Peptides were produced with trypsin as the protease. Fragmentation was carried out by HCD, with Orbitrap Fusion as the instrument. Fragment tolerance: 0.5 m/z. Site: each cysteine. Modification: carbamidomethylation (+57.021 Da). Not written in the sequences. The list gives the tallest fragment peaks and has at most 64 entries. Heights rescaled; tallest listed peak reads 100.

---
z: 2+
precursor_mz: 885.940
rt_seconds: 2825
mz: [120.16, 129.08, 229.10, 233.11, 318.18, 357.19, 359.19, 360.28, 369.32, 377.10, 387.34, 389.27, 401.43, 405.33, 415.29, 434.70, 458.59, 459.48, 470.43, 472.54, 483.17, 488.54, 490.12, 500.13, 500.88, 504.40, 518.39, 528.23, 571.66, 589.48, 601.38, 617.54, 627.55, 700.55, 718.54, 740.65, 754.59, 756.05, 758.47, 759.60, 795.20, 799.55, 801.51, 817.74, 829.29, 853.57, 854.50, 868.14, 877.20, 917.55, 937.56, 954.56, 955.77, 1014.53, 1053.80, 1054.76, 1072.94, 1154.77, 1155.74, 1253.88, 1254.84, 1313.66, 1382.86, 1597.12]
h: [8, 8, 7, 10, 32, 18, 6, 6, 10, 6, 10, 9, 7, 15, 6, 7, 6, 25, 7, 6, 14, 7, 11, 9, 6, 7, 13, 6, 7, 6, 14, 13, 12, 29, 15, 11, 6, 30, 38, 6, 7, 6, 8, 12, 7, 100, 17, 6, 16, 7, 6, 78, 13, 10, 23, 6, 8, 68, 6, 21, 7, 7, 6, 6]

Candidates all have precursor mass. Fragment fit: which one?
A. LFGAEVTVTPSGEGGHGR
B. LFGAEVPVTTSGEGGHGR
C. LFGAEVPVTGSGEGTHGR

A, sequence LFGAEVTVTPSGEGGHGR. b and y ions matched to peaks: 18 for A, 13 for B and 13 for C.

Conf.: high
Fragment matches: 369.32 [y3], 483.17 [y5], 853.57 [y9], 954.56 [y10], 1053.80 [y11], 1154.77 [y12], 1253.88 [y13], 627.55 [y13++], 1382.86 [y14], 756.05 [y16++], 318.18 [b3], 389.27 [b4], 518.39 [b5], 617.54 [b6], 718.54 [b7], 817.74 [b8], 1597.12 [b17], 937.56 [y10-NH3], 700.55 [b7-H2O], 799.55 [b8-H2O], 589.48 [a6], 877.20 [prec-H2O++], 120.16 [imm F], 854.50 [y9 iso1], 1054.76 [y11 iso1], 1155.74 [y12 iso1], 1254.84 [y13 iso1]